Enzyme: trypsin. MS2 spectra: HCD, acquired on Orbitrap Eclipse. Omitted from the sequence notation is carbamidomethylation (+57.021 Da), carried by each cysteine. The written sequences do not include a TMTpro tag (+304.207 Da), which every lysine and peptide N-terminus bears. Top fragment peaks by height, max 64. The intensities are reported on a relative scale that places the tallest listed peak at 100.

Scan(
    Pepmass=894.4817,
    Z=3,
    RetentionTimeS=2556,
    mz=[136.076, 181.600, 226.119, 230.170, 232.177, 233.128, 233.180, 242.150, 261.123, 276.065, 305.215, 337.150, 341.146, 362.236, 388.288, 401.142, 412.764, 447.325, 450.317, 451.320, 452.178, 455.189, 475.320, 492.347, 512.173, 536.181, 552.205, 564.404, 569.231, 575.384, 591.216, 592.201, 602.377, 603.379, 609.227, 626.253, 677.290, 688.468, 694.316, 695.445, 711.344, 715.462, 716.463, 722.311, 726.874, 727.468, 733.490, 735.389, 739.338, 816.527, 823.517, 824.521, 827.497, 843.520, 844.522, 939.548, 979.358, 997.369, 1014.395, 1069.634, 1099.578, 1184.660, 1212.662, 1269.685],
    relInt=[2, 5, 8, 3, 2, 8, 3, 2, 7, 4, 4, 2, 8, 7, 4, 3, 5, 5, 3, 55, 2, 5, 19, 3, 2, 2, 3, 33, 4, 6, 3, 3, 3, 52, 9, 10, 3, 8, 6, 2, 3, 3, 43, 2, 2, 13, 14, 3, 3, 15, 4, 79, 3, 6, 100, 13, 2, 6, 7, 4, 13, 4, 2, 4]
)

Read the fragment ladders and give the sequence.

The neutral mass is 2680.423 Da for the 3+ precursor at m/z 894.4817.

The y series goes from the C-terminus, and its starting value is water plus a proton (19.018):
y1 451.320: +432.302 = K(+304.21)
y2 564.404: +113.084 = L/I
y3 727.468: +163.064 = Y
y4 824.521: +97.053 = P
y5 939.548: +115.027 = D
y6 1099.578: +160.030 = C(+57.02)
y7 1212.662: +113.084 = L/I
y8 1269.685: +57.023 = G
From the last y ion to the whole peptide (MH+): 1411.75 = a stretch that the mass alone does not identify

Starting from a proton (1.007), the b series reads from the N-terminus:
b1 362.236: +361.229 = G with the terminal +304.21
b2 475.320: +113.084 = L/I
b3 603.379: +128.059 = Q
b4 716.463: +113.084 = L/I
b5 844.522: +128.059 = Q
b7 1069.634: +225.112 = a gap (could be P + Q, in either order)
b8 1184.660: +115.026 = D

The complement of y 1269.685 lies 228.09 from b 1184.660: a gap (could be D + L/I, or E + V, or M + P, or N + N, in either order)

From these steps alone: GLQLQ<225.112>D<228.09>GLCDPYLK. L is written for L/I.

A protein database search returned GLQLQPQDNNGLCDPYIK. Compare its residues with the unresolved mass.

225.112 Da is PQ, whose residues add up to 225.111.
228.09 Da is NN, whose residues add up to 228.086.
The peptide's calculated mass is 2680.414 Da.

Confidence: 0.99
Ion assignments: {"136.076": "Y immonium", "226.119": "int(QP)", "233.128": "int(PY-CO)", "242.150": "int(LQ)", "261.123": "int(PY)", "276.065": "int(CD)", "305.215": "cleaved tag", "341.146": "int(PQD)", "362.236": "b1", "401.142": "int(DNNG)", "412.764": "y4^2", "447.325": "a2", "451.320": "y1", "455.189": "int(PQDN)", "475.320": "b2", "536.181": "int(CDPY)", "564.404": "y2", "569.231": "int(PQDNN)", "575.384": "a3", "603.379": "b3", "626.253": "int(PQDNNG)", "688.468": "a4", "716.463": "b4", "727.468": "y3", "816.527": "a5", "824.521": "y4", "827.497": "b5-NH3", "844.522": "b5", "939.548": "y5", "1069.634": "b7", "1099.578": "y6", "1184.660": "b8", "1212.662": "y7", "1269.685": "y8"}